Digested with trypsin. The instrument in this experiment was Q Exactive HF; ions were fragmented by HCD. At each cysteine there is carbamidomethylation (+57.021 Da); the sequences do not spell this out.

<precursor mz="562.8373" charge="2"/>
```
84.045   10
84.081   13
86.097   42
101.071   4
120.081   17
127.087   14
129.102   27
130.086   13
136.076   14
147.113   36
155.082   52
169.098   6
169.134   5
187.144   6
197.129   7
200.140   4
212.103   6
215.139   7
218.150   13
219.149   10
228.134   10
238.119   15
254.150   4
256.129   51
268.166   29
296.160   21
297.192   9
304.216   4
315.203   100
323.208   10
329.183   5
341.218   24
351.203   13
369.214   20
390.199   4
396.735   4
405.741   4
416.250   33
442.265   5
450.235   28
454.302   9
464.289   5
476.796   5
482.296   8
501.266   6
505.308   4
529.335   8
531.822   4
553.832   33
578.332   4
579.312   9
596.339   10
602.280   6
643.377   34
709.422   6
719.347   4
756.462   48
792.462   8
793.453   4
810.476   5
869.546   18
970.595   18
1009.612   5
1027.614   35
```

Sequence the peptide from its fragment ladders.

The neutral mass calculated from the precursor m/z 562.8373 and charge 2+ is 1123.660 Da.

Take water plus a proton (19.018) as the start and read the y series from the C-terminus:
y1 147.113: +128.095 = K
y2 218.150: +71.037 = A
y3 315.203: +97.053 = P
y4 416.250: +101.047 = T
y5 529.335: +113.085 = L/I
y6 643.377: +114.042 = N
y7 756.462: +113.085 = L/I
y8 869.546: +113.084 = L/I
y9 970.595: +101.049 = T
y10 1027.614: +57.019 = G
Subtract the last y ion from the whole peptide (MH+): 97.05 = P

b series, read from the N-terminus, starting from a proton (1.007):
b2 155.082: +154.075 = a gap that fits G + P (order open)
b3 256.129: +101.047 = T
b4 369.214: +113.085 = L/I
b5 482.296: +113.082 = L/I
b6 596.339: +114.043 = N
b7 709.422: +113.083 = L/I
b8 810.476: +101.054 = T
MH+ less water exceeds the last b ion by 296.18, corresponding to an unresolved gap

The matched peptide reads PGTLLNITPAK and has a calculated mass of 1123.660 Da. Note that the steps do not separate L from I.

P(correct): 99%
Identified fragments: 84.08 [immonium K-NH3], 86.10 [immonium L/I], 127.09 [a2], 129.10 [y1-H2O], 130.09 [y1-NH3], 147.11 [y1], 155.08 [b2], 169.10 [int PA], 187.14 [int TL-CO], 197.13 [int TL-H2O], 200.14 [y2-H2O], 215.14 [int TL], 218.15 [y2], 228.13 [a3], 238.12 [b3-H2O], 256.13 [b3], 297.19 [y3-H2O], 315.20 [y3], 329.18 [int NIT], 341.22 [a4], 351.20 [b4-H2O], 369.21 [b4], 416.25 [y4], 442.27 [int TLLN], 454.30 [a5], 464.29 [b5-H2O], 476.80 [y9-H2O²⁺], 482.30 [b5], 505.31 [y10-H2O²⁺], 529.34 [y5], 553.83 [parent-H2O²⁺], 578.33 [b6-H2O], 579.31 [b6-NH3], 596.34 [b6], 643.38 [y6], 709.42 [b7], 756.46 [y7], 792.46 [b8-H2O], 810.48 [b8], 869.55 [y8], 970.60 [y9], 1009.61 [y10-H2O], 1027.61 [y10]